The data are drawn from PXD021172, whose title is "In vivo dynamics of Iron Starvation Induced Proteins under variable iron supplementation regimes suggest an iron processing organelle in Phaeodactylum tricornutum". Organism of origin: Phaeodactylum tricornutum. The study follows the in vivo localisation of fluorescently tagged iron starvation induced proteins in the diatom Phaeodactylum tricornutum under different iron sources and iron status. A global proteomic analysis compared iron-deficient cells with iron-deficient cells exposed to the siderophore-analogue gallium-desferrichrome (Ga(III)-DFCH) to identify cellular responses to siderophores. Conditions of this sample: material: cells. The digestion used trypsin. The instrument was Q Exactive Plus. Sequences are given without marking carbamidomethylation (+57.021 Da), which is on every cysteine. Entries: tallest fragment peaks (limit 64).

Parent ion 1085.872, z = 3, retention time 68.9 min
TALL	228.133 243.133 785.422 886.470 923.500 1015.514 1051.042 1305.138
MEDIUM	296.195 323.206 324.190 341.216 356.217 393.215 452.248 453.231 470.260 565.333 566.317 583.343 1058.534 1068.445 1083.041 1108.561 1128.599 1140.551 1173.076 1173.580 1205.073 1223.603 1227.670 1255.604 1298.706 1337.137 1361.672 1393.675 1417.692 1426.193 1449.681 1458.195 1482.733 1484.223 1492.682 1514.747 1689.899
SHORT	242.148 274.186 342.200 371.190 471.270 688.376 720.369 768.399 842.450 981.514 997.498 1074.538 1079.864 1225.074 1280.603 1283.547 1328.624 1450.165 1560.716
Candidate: QVIELYTEDGM[Oxidation]DRPFFAVIETPGSGNVVR (prob. 0.99)
Mods: oxidation on M11 | Calculated monoisotopic mass: 3254.5918 Da | Share of listed intensity explained: 89% | Cleavages seen: 18 of 28 | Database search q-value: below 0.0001 | Protein match: Uncharacterized protein (PTTT1_LOCUS37578, A0A8J9SBM9) | Protein's organism: Phaeodactylum tricornutum | Observed mass: 3254.594 Da
Marked peaks: 228.133 b2, 243.133 int(IE), 274.186 y2, 323.206 b3-H2O, 324.190 b3-NH3, 341.216 b3, 342.200 int(VIE), 356.217 int(IEL), 393.215 y8²⁺, 452.248 b4-H2O, 453.231 b4-NH3, 470.260 b4, 565.333 b5-H2O, 566.317 b5-NH3, 583.343 b5, 688.376 y7, 768.399 y8-NH3, 785.422 y8, 886.470 y9, 923.500 y17²⁺, 997.498 y10-H2O, 1015.514 y10, 1051.042 y20-CH4SO²⁺, 1074.538 y20-NH3²⁺, 1079.864 parent-H2O³⁺, 1083.041 y20²⁺, 1108.561 y21-CH4SO²⁺, 1128.599 y11, 1140.551 y21²⁺, 1173.076 y22-CH4SO²⁺, 1173.580 y22-CH4SO²⁺ 13C, 1205.073 y22²⁺, 1223.603 y23-CH4SO²⁺, 1227.670 y12, 1255.604 y23²⁺, 1298.706 y13, 1305.138 y24-CH4SO²⁺, 1328.624 y24-NH3²⁺, 1337.137 y24²⁺, 1361.672 y25-CH4SO²⁺, 1393.675 y25²⁺, 1426.193 y26-CH4SO²⁺, 1449.681 y26-NH3²⁺, 1458.195 y26²⁺, 1482.733 y27-CH4SO²⁺, 1514.747 y27²⁺, 1689.899 y16